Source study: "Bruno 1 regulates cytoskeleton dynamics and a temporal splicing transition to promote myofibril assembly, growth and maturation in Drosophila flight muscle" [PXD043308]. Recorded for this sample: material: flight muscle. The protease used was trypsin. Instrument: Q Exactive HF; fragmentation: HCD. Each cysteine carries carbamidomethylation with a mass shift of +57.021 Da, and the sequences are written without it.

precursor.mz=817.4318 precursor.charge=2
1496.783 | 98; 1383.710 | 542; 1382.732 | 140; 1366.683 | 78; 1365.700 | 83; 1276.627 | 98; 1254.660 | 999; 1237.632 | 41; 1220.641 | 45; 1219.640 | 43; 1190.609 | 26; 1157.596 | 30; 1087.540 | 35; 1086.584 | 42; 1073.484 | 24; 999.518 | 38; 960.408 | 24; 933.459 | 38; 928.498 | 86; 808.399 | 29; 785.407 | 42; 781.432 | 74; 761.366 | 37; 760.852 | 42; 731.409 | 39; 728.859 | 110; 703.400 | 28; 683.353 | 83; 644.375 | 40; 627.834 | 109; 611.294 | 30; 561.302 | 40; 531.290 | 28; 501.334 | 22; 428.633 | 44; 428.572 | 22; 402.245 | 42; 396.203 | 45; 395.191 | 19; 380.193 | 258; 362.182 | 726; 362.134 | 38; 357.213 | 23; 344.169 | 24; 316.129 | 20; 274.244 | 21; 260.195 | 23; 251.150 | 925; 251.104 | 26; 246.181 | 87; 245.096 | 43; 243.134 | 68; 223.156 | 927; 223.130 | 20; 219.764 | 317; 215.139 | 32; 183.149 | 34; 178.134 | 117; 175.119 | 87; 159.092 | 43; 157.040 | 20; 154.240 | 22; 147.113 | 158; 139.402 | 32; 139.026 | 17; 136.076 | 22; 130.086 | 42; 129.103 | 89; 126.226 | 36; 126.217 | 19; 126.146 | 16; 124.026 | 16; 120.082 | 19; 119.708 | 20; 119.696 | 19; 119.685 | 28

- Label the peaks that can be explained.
  y1 +R (175.119); y3 +LN (402.245); y4 +E (531.290); y5 +L (644.375); y6 +H (781.432); y7 +F (928.498); y9 +SA (1086.584); y10 +A (1157.596); y11 +P (1254.660); y11++ (627.834); y12 +E (1383.710); y13 +L (1496.783); b2 +HL (251.150); b3 +E (380.193); y11-NH3 (1237.632); y12-H2O (1365.700); y12-NH3 (1366.683); y12-H2O++ (683.353); b3-H2O (362.182); a2 (223.156); LE-CO internal (215.139); LE internal (243.134); PASAFH internal (611.294); imm(F) (120.082)

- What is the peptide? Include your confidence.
  * HLEPASAFHLELNR (0.90)

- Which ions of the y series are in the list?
  y1, y3, y4, y5, y6, y7, y9, y10, y11, y12 and y13.

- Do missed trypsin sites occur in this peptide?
  It has none.

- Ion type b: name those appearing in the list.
  b2 and b3.